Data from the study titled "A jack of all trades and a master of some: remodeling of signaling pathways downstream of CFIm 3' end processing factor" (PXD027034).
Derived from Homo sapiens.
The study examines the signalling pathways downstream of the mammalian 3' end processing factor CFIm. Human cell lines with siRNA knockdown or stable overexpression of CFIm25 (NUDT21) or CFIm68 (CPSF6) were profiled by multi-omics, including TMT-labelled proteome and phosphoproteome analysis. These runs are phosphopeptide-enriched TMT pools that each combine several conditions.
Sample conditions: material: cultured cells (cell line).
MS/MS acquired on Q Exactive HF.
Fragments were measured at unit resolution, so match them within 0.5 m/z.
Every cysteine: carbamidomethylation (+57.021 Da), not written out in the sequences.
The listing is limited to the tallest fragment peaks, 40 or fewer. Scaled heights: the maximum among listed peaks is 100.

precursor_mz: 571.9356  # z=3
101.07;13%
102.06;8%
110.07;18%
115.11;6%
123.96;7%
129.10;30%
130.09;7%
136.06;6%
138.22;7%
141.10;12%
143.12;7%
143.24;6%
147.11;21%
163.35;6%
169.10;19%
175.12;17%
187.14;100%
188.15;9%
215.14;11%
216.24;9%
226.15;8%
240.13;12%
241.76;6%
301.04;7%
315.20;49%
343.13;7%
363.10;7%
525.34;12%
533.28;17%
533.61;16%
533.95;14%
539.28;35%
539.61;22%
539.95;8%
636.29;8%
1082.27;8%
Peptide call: no confident match
Observed mass: 1712.785 Da